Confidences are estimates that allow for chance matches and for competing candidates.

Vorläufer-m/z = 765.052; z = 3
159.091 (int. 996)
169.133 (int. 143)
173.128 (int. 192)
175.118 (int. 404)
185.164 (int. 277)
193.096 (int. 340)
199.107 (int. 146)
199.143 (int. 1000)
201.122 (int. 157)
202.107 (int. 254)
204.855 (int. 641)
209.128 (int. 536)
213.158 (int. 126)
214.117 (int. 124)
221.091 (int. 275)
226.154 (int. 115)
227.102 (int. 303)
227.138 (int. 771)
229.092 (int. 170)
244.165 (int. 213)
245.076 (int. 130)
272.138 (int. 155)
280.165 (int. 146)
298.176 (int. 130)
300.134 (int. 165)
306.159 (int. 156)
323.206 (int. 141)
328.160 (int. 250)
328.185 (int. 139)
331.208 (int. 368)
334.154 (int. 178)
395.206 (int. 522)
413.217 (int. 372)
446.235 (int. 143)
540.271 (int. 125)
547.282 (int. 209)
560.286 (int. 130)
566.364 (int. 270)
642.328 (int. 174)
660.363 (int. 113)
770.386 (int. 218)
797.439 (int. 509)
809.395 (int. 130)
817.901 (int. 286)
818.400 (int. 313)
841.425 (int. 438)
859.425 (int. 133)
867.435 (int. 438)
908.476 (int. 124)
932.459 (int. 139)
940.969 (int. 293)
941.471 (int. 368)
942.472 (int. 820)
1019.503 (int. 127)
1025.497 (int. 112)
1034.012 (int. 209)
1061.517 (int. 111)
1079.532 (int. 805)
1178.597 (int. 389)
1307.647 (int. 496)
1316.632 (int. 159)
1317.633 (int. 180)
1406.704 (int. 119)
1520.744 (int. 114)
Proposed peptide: [Delta:H(2)C(2)]-ISWFVNNVEVHTAQTQTHR (80%)
Observed mass: 2292.134 Da
Matched peaks:
199.143: a2
159.091: Imm-W
942.472: y8
1079.532: y9
227.138: b2
209.128: b2-18
395.206: b3-18
1307.647: y11
867.435: y15^2+
841.425: y7
175.118: y1
1178.597: y10
413.217: b3
941.471: b16^2+ isotope
818.400: y14^2+ isotope
940.969: b16^2+
817.901: y14^2+
328.160: internal VNN
770.386: y6
1034.012: y17^2+
334.154: internal WF
642.328: y5
229.092: internal NN
306.159: internal WF-28
328.185: internal VEV
932.459: b16-17^2+
560.286: b4
809.395: y14-17^2+
540.271: y9^2+
214.117: internal VN
1406.704: y12
1520.744: y13
1025.497: y17-17^2+
1061.517: y9-18

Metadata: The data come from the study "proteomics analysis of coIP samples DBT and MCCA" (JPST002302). Sampled organism(s): Mus musculus. The sample: treatment: anti-DBT antibody pull-down. The protein sample was treated with trypsin for digestion. Setup: Q Exactive, HCD.